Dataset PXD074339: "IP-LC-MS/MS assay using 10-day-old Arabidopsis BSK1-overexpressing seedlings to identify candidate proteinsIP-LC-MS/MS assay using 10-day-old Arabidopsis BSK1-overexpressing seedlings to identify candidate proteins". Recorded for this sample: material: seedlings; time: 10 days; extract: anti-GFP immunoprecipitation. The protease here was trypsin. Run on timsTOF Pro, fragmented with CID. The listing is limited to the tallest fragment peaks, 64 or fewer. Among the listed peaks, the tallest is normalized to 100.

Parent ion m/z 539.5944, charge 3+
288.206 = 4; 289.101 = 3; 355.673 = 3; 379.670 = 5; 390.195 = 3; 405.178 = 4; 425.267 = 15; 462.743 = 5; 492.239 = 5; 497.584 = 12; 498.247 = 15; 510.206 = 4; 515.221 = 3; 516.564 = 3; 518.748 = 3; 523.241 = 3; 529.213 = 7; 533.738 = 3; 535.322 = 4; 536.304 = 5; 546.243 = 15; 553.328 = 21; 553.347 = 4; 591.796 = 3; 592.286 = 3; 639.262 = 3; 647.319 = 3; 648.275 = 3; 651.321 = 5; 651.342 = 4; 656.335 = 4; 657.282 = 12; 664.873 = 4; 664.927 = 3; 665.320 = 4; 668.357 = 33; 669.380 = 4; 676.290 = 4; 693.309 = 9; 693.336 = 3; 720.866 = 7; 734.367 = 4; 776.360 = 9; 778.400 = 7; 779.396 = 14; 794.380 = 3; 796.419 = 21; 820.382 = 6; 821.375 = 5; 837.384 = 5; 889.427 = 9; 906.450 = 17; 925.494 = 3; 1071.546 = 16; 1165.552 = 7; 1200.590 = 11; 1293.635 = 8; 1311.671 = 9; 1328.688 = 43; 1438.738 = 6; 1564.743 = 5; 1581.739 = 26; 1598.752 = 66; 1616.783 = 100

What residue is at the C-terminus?
Arginine, symbol R.

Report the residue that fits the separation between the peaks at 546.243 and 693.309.
Difference 147.066, in line with phenylalanine (F) (residue mass 147.068).

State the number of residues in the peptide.
Its length is 12 residues.

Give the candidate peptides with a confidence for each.
C(+57.02)QKEFQQDQHLR
ID confidence: very strong

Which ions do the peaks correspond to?
288.206 = y2; 289.101 = b2; 390.195 = y6-NH3²⁺; 425.267 = y3; 462.743 = y7²⁺; 529.213 = b4-NH3; 536.304 = y4-NH3; 546.243 = b4; 553.328 = y4; 591.796 = y9-H2O²⁺; 592.286 = y9-NH3²⁺; 656.335 = y10-NH3²⁺; 665.320 = a5; 668.357 = y5; 676.290 = b5-NH3; 693.309 = b5; 778.400 = y6-H2O; 779.396 = y6-NH3; 796.419 = y6; 821.375 = b6; 1071.546 = y8; 1200.590 = y9; 1311.671 = y10-NH3; 1328.688 = y10; 1438.738 = y11-H2O; 1616.783 = prec

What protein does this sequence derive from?
2S seed storage protein 4 (AT2S4, P15460), residues 45 to 56.

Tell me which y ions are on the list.
y2, y3, y4, y5, y6, y7, y8, y9 and y10.

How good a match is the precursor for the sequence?
Calculated m/z 539.5915 implies an error of +5.5 ppm.

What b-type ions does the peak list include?
b2, b4, b5 and b6.